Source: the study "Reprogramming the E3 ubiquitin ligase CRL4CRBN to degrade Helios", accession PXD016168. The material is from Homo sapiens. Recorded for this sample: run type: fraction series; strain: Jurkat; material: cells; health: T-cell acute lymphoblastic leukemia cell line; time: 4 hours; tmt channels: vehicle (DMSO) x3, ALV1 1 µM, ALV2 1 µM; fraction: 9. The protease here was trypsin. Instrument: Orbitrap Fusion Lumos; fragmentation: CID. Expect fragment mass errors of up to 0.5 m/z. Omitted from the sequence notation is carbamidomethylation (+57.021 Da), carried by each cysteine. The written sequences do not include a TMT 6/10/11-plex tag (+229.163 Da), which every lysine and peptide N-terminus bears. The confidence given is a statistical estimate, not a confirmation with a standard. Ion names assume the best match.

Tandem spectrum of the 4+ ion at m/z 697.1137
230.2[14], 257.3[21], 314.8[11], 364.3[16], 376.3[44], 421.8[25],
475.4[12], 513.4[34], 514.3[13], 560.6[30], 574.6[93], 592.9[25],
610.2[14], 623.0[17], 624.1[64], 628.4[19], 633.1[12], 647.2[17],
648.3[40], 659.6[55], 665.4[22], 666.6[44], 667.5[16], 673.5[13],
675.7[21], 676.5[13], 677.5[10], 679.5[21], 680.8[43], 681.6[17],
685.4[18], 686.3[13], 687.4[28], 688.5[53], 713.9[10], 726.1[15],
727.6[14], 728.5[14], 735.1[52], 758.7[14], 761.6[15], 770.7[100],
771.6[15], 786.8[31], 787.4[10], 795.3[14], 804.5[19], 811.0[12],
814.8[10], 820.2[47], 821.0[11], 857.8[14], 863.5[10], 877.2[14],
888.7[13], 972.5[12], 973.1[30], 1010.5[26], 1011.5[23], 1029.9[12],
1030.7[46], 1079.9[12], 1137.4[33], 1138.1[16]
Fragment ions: [(257.3, "y2 2+"), (314.8, "y3 2+"), (364.3, "y4 2+"), (376.3, "y1"), (421.8, "y5 2+"), (513.4, "y2"), (514.3, "y2 isotope"), (574.6, "b8 2+"), (592.9, "y14 3+"), (623.0, "y9 2+"), (624.1, "b9 2+"), (628.4, "y3"), (659.6, "b10 2+"), (666.6, "y10 2+"), (687.4, "b4-H2O or b17 3+"), (735.1, "y11 2+"), (770.7, "y12 2+"), (814.8, "b13 2+ or y20 3+"), (820.2, "y13 2+"), (863.5, "b6"), (888.7, "y14 2+"), (972.5, "b16 2+"), (1010.5, "b7"), (1029.9, "b17 2+"), (1079.9, "b18 2+"), (1137.4, "b19 2+")]
Proposed peptides:
- NTLFGTFHVAHSSSLDDVDHK (near certain)
Modifications: only the fixed ones
Formula: C118[13C]8H191N31[15N]2O38
Monoisotopic mass: 2784.4237 Da
Precursor mass error: +0.7 ppm
Share of listed intensity explained: 53%
Bonds covered: 12 of 20
Protein: Stromal interaction molecule 1 (STIM1, Q13586)
Species: Homo sapiens
Neutral mass: 2784.426 Da
Order not shown by the fragments: N1-T6, S13-D16